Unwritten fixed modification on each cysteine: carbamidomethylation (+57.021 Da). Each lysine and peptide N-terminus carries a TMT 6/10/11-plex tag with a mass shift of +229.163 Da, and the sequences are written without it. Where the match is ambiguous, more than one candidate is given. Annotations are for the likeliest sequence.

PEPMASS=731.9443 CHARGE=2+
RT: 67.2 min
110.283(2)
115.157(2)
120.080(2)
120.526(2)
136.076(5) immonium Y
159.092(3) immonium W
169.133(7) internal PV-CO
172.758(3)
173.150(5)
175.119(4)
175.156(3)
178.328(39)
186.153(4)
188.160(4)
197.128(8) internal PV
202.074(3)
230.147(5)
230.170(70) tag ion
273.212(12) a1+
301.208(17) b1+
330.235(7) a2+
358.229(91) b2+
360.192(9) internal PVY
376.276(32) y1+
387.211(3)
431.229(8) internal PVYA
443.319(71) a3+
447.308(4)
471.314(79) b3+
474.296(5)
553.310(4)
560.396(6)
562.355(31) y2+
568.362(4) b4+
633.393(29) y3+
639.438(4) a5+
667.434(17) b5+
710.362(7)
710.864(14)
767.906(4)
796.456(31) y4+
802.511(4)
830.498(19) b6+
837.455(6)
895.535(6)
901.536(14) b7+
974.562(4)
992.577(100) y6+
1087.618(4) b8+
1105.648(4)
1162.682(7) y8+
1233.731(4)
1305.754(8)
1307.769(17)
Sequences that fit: {"AGIPVYAWK": "99%"}
Mods: only the fixed ones | Molecular formula: C66[13C]8H113N13[15N]2O15 | Calculated mass: 1461.8750 Da | Explained intensity: 79% | Bonds covered: 8 of 8 | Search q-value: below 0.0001 | Source protein: Adenosylhomocysteinase (AHCY, P23526) | Organism: Homo sapiens | Residues whose order the peaks leave open: none

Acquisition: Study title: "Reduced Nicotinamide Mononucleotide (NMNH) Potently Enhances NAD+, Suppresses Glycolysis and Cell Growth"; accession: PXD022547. The sample under study is from Homo sapiens. Conditions of this sample: material: cultured cells. For digestion, trypsin was used. Instrument: Orbitrap Fusion Lumos (fragmentation by HCD).